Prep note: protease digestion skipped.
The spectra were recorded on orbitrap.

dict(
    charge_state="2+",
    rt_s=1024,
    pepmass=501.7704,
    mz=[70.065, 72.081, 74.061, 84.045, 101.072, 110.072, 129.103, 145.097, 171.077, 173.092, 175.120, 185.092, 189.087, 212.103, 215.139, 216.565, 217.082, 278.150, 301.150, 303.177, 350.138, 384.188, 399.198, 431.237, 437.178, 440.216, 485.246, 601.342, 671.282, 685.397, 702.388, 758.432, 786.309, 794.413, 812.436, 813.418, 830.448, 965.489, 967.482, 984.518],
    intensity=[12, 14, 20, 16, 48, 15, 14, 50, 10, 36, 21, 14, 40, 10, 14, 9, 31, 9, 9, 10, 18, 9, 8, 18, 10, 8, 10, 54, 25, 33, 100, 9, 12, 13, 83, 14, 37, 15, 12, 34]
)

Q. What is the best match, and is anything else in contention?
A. TAQTVAQQR (confident)

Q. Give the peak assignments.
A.
- V immonium, 72.081
- a1, 74.061
- Q-NH3 immonium, 84.045
- Q immonium, 101.072
- a2, 145.097
- b2, 173.092
- y1, 175.120
- b3, 301.150
- y2, 303.177
- b4-H2O, 384.188
- y3, 431.237
- y4-NH3, 485.246
- y5, 601.342
- y6, 702.388
- y7-H2O, 812.436
- y7-NH3, 813.418
- y7, 830.448

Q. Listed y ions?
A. y1, y2, y3, y5, y6 and y7.

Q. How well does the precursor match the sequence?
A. The calculated m/z equals 501.7700; accordingly, the error equals +0.8 ppm.